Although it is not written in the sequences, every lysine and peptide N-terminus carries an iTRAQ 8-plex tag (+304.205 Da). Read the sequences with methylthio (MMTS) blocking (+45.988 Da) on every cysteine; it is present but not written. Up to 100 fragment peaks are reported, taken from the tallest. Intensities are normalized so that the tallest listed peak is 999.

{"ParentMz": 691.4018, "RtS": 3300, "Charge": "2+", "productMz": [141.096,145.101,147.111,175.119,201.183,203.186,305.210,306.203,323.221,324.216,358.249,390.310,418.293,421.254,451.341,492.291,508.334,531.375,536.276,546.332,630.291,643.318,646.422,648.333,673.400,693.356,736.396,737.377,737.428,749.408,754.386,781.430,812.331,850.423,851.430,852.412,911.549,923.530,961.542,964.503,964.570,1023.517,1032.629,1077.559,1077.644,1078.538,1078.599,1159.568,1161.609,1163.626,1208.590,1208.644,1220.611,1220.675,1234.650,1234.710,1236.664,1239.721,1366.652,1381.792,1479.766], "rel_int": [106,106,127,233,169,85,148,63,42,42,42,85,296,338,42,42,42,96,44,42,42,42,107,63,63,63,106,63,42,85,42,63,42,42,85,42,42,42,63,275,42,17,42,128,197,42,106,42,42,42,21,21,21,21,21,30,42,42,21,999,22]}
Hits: {"IIDISDVFR": "99%"}
Molecular formula: C56[13C]7H104N15[15N]O18
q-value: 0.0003
Neutral mass: 1380.789 Da
Explained peaks: 1381.79 (precursor), 421.25 (y3), 418.29 (b1), 964.50 (y8), 175.12 (y1), 305.21 (intact tag), 736.40 (y6), 531.38 (b2), 851.43 (y7), 961.54 (b6), 536.28 (y4)

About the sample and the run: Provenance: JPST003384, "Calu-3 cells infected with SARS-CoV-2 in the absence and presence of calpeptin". Species sampled: Homo sapiens. The sample: strain: Calu-3; material: cells. Proteolytic enzyme: trypsin. Data were collected on TripleTOF 5600.